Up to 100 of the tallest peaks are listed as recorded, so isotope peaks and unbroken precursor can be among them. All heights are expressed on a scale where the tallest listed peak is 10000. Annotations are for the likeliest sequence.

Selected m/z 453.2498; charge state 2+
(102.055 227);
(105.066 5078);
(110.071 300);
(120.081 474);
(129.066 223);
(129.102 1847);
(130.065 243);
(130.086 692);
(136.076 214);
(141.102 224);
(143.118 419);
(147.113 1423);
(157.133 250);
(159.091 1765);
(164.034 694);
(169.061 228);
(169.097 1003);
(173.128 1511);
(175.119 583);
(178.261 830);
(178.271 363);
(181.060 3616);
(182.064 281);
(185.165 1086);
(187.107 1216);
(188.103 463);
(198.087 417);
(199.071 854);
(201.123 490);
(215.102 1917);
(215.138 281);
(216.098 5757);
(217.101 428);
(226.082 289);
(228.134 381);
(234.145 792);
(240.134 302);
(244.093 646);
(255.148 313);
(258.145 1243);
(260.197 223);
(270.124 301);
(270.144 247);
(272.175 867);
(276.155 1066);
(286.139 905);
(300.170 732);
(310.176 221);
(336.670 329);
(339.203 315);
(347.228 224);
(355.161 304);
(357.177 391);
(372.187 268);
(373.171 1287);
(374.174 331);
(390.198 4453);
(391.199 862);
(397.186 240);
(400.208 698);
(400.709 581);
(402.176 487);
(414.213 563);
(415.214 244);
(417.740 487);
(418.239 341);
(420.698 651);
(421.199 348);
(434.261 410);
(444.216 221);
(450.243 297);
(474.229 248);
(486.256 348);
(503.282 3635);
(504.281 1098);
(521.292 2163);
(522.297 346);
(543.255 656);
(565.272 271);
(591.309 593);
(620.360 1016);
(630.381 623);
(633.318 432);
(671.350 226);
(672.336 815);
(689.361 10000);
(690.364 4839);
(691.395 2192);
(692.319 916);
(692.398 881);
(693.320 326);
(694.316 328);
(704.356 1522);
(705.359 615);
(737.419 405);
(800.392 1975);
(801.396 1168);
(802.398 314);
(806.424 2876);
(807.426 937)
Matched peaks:
mz,ion
147.113,y1
234.145,y2
347.228,y3
434.261,y4
521.292,y5
620.360,y6
691.395,y7
806.424,y8
215.102,b2
286.139,b3
129.102,y1-H2O
130.086,y1-NH3
503.282,y5-H2O
187.107,a2
258.145,a3
373.171,int DAVS
374.174,int DAVS 13C
504.281,y5-H2O 13C
522.297,y5 13C
692.398,y7 13C
807.426,y8 13C
Suggested sequence: VDAVSSLSK (firm, 99%)
Molecular formula: C38H68N10O15; Theoretical neutral mass: 904.4866 Da; Mass error: -1.7 ppm; Bonds covered: 8 of 8; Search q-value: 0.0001; Source protein: Reticulon (RTN3, A0A2I3LIZ9); Observed mass: 904.485 Da

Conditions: Experimental condition: organism: Papio (baboon). The peptides result from digestion with trypsin. MS2 spectra: HCD, acquired on Orbitrap Fusion Lumos.